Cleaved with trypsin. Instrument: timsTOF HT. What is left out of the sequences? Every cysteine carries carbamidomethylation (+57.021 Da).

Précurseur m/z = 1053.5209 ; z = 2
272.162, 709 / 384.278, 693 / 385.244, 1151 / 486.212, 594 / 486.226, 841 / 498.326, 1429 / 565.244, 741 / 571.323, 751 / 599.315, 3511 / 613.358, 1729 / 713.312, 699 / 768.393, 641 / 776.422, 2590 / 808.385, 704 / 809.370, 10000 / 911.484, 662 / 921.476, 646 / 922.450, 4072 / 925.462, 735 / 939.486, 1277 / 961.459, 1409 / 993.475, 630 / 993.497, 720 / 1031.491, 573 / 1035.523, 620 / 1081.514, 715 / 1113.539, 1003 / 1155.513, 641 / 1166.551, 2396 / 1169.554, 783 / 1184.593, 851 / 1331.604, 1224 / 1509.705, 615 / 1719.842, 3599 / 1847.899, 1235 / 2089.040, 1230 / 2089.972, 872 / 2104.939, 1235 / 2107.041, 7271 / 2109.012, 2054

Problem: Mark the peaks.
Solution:
y5 565.244
y7 +PF 809.370
y8 +L 922.450
y9 +A 993.497
y17(2+) 961.459
b3 +ALS 272.162
b4 +L 385.244
b5 +L 498.326
b6 +D 613.358
b7 +Y 776.422
b8 +Y 939.486
b10 +SS 1113.539
b11 +A 1184.593
b8-H2O 921.476
b11-H2O 1166.551
a8 911.484

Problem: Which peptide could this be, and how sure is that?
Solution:
  ALSLLDYYSSALPFSSDEK (99%)

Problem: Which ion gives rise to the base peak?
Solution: Peak at m/z 809.370, assigned y7: the last 7 residues (PFSSDEK), charge 1+.

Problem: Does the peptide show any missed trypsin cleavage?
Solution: Zero.

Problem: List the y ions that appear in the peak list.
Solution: y5, y7, y8, y9 and y17.

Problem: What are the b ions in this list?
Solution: b3, b4, b5, b6, b7, b8, b10 and b11.